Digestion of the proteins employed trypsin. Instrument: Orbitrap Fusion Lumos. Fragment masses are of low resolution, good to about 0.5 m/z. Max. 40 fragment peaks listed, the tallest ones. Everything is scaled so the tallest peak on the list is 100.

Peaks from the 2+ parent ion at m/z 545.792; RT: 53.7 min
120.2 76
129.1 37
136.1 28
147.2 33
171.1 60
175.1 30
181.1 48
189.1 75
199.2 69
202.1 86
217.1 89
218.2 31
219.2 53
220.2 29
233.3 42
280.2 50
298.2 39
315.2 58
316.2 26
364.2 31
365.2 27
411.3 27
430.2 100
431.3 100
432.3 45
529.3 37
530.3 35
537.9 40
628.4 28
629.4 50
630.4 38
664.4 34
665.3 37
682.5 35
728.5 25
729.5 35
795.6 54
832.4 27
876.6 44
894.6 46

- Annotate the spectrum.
  147.2 is y1 +K; 430.2 is y4 +PGE; 529.3 is y5 +V; 628.4 is y6 +V; 217.1 is b2 +SE; 364.2 is b3 +F; 129.1 is y1-H2O; 199.2 is b2-H2O; 189.1 is a2; 120.2 is imm. F

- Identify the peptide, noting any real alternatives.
  SEFVVVPGEK (99%)

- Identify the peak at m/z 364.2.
  For m/z 364.2, the assignment is b3: the first 3 residues (SEF), charge 1+.

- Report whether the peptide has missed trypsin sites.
  None were missed.